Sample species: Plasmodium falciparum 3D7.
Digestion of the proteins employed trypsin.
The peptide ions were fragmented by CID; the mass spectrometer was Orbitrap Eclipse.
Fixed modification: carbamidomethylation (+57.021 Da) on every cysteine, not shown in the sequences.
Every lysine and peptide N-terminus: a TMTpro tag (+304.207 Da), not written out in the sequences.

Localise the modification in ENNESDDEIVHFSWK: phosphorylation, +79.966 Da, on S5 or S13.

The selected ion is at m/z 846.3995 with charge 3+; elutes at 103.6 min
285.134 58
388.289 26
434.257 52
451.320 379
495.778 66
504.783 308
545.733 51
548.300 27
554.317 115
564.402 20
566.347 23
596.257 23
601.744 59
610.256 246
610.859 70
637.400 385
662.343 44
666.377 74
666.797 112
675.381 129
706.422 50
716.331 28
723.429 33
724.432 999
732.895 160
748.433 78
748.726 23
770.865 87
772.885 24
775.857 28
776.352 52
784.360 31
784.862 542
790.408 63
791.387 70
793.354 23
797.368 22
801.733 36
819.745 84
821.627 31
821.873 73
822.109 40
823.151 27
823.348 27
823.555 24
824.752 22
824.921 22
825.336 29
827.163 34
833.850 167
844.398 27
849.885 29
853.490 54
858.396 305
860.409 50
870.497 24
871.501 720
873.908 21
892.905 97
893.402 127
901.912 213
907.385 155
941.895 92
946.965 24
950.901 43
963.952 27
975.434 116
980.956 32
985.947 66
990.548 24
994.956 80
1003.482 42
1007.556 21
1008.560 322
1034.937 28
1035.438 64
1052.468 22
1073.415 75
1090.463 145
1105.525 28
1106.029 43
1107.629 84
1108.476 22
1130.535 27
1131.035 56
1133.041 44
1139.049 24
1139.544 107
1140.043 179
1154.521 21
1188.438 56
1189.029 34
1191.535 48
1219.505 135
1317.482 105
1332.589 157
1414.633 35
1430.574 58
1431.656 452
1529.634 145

Take y3 at 724.432, y4 at 871.501 and y5 at 1008.560: this evidence fits S5 and not S13. The site of modification is S5; the peptide is ENNES[+79.9663]DDEIVHFSWK.

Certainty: 99%
Annotation: 451.320: y1, 637.400: y2, 724.432: y3, 871.501: y4, 1008.560: y5, 504.783: y5^2+, 1107.629: y6, 554.317: y6^2+, 610.859: y7^2+, 675.381: y8^2+, 732.895: y9^2+, 790.408: y10^2+, 873.908: y11^2+, 1052.468: y14^2+, 434.257: b1, 548.300: b2, 662.343: b3, 791.387: b4, 1073.415: b6, 1188.438: b7, 1317.482: b8, 1430.574: b9, 1529.634: b10, 833.850: b11^2+, 907.385: b12^2+, 950.901: b13^2+, 706.422: y3-H2O, 853.490: y4-H2O, 990.548: y5-H2O, 495.778: y5-H2O^2+, 666.377: y8-H2O^2+, 824.921: y11-H3PO4^2+, 1003.482: y14-H3PO4^2+, 860.409: b5-H3PO4, 975.434: b6-H3PO4, 1090.463: b7-H3PO4, 1219.505: b8-H3PO4, 1332.589: b9-H3PO4, 1431.656: b10-H3PO4, 784.862: b11-H3PO4^2+, 825.336: b11-NH3^2+, 858.396: b12-H3PO4^2+, 901.912: b13-H3PO4^2+, 941.895: b13-H2O^2+, 994.956: b14-H3PO4^2+, 1034.937: b14-H2O^2+, 285.134: HF internal, 1035.438: b14-H2O^2+ M+1